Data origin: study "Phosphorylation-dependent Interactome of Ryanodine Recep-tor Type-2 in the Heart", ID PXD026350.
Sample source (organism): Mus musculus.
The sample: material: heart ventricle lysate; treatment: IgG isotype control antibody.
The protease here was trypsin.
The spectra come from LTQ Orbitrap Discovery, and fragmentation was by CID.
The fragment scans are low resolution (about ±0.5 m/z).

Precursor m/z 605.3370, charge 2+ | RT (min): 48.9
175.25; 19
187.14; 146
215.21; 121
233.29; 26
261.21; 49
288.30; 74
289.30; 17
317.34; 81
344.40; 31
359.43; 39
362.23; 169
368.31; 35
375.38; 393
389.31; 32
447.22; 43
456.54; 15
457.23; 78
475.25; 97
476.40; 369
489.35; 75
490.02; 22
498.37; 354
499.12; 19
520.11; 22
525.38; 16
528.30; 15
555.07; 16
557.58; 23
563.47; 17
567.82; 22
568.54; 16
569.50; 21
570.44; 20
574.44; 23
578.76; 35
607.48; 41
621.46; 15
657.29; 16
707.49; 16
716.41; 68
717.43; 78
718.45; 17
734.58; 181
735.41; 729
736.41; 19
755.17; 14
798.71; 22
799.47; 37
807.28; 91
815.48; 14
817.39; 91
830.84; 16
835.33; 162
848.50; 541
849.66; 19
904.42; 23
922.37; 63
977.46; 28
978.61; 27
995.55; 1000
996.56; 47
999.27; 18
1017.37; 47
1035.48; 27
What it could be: {"TLFLQMTSLR": 0.80, "TLFLQMTSIR": 0.20}
Measured neutral mass: 1208.659 Da
Identified fragments for the first candidate: y2 = 288.30, y3 = 375.38, y4 = 476.40, y5 = 607.48, y6 = 735.41, y6++ = 368.31, y7 = 848.50, y8 = 995.55, y8++ = 498.37, b2 = 215.21, b3 = 362.23, b4 = 475.25, b6 = 734.58, b7 = 835.33, b8 = 922.37, b9 = 1035.48, y8-H2O = 977.46, b3-H2O = 344.40, b4-H2O = 457.23, b6-H2O = 716.41, b7-H2O = 817.39, b8-H2O = 904.42, a2 = 187.14, a4 = 447.22, y6 M+1 = 736.41, y7 M+1 = 849.66, y8 M+1 = 996.56